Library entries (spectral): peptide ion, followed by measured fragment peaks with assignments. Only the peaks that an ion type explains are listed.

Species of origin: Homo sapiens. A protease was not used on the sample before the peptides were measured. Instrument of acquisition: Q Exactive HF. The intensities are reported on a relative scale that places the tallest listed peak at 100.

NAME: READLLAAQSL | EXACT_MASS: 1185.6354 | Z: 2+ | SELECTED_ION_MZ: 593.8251
Peak m/z	INTENSITY	label
84.045	23	immonium E-H2O
86.097	100	immonium L/I
101.071	34	immonium Q
102.055	9	immonium E
115.087	6	internal-AA-CO
132.102	37	y1
143.082	13	internal-AA
173.093	6	internal-EA-CO
183.076	7	internal-EA-H2O
198.087	7	internal-QS-H2O
200.103	26	internal-AQ
201.088	5	internal-EA
201.123	14	y2-H2O
216.098	8	internal-QS
219.134	48	y2
271.139	5	internal-AAQ
329.181	13	y3-H2O
349.694	11	b6²⁺
385.213	14	b7²⁺
472.214	27	b4
585.299	38	b5
670.387	13	a6
698.383	56	b6
741.426	21	a7
769.420	67	b7
812.463	22	a8
840.457	36	b8
940.521	14	a9
968.515	22	b9
Assignment confidence: secure